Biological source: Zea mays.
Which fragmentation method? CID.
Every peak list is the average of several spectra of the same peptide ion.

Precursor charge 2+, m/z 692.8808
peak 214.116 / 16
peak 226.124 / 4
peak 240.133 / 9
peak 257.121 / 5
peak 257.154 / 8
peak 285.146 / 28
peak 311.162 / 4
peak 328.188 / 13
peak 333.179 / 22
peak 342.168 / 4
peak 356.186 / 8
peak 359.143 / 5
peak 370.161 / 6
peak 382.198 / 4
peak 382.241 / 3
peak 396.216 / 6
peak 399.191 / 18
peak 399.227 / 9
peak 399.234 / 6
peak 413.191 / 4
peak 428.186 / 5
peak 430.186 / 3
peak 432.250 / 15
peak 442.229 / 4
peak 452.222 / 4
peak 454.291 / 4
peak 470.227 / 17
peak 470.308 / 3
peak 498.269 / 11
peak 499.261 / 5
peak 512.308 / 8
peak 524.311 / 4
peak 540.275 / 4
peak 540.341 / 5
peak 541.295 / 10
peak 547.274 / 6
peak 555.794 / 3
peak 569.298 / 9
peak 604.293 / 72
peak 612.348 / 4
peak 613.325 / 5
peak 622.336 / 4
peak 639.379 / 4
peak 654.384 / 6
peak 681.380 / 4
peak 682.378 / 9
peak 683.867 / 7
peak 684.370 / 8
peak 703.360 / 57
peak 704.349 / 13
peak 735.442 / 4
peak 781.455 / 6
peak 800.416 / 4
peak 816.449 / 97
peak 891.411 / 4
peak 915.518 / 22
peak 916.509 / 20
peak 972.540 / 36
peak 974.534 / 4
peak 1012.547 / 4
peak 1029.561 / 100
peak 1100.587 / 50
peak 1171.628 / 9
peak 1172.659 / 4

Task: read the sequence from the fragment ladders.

A precursor at m/z 692.8808 with charge 2+ means a neutral mass of 1383.747 Da.

Start at 19.018 (water plus a proton) and follow the y series from the C-terminus:
y(n) 333.179: +314.161 = tentatively K + W, order unknown
y(n) 432.250: +99.071 = V
y(n) 547.274: +115.024 = D
y(n) 604.293: +57.019 = G
y(n) 703.360: +99.067 = V
y(n) 816.449: +113.089 = L/I
y(n) 915.518: +99.069 = V
y(n) 972.540: +57.022 = G
y(n) 1029.561: +57.021 = G
y(n) 1100.587: +71.026 = A
y(n) 1171.628: +71.041 = A
From the end of the y ladder to the whole peptide (MH+): 213.13 = tentatively G + R, or N + V, order unknown

Start at 1.007 (a proton) and follow the b series from the N-terminus:
b(n) 214.116: +213.109 = tentatively G + R, or N + V, order unknown
b(n) 285.146: +71.030 = A
b(n) 356.186: +71.040 = A
b(n) 470.227: +114.041 = a gap consistent with N, or G + G
b(n) 569.298: +99.071 = V
b(n) 682.378: +113.080 = L/I
b(n) 781.455: +99.077 = V

Together the steps give [213.109 Da]AAGGVLVGDV[314.161 Da], with each open stretch written as its mass. I and L are not distinguished.

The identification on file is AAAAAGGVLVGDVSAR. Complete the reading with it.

AAA weighs 213.111, for the gap of 213.109.
SAR weighs 314.170, for the gap of 314.161.
Peptide mass: 1383.747 Da (calculated).

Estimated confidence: near certain, 99%
Peak annotations: 214.116 [b3], 257.121 [int AAGG], 257.154 [a4], 285.146 [b4], 328.188 [a5], 333.179 [y3], 356.186 [b5], 432.250 [y4], 442.229 [a7], 452.222 [b7-H2O], 470.227 [b7], 541.295 [a8], 547.274 [y5], 569.298 [b8], 604.293 [y6], 613.325 [y14-NH3++], 654.384 [a9], 682.378 [b9], 683.867 [parent-H2O++], 684.370 [parent-NH3++], 703.360 [y7], 781.455 [b10], 816.449 [y8], 915.518 [y9], 916.509 [y9 isotope], 972.540 [y10], 1012.547 [y11-NH3], 1029.561 [y11], 1100.587 [y12], 1171.628 [y13]